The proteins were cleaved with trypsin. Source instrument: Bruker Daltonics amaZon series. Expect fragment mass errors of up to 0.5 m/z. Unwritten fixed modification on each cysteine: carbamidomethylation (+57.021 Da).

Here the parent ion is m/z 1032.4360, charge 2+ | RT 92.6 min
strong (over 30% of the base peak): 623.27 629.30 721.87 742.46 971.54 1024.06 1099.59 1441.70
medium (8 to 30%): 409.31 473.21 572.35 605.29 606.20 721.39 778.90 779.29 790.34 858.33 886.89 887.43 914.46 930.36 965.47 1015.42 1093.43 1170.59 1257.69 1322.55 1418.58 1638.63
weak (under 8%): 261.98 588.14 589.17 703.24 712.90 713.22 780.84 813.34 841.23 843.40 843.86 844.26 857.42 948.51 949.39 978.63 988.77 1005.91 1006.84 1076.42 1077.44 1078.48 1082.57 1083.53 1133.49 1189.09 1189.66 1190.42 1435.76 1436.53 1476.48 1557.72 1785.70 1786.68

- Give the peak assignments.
  409.31 is y3, 572.35 is y4, 605.29 is b5-H2O, 606.20 is b5-NH3, 623.27 is b5, 629.30 is y5, 703.24 is b6-NH3, 721.39 is y14++, 742.46 is y6, 778.90 is y15++, 790.34 is b7-NH3, 843.40 is y16++, 857.42 is y7, 886.89 is y17++, 914.46 is y8, 948.51 is b9-NH3, 949.39 is b9-NH3 isotope, 965.47 is b9, 971.54 is y9, 1076.42 is b10-NH3, 1077.44 is b10-NH3 isotope, 1082.57 is y10-NH3, 1083.53 is y10-NH3 isotope, 1093.43 is b10, 1099.59 is y10, 1133.49 is b11-NH3, 1170.59 is y11, 1189.66 is b12-H2O, 1257.69 is y12, 1322.55 is b13, 1418.58 is b14-NH3, 1435.76 is b14, 1441.70 is y14, 1638.63 is b16-NH3, 1785.70 is b17-NH3, 1786.68 is b17-NH3 isotope

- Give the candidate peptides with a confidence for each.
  {"QYSEDPSSAQGGDLGYFSR": 0.99}

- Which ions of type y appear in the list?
  y3, y4, y5, y6, y7, y8, y9, y10, y11, y12, y14, y15, y16 and y17.

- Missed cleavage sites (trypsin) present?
  None present.

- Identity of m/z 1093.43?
  That's b10 at m/z 1093.43, in other words the first 10 residues (QYSEDPSSAQ), charge 1+.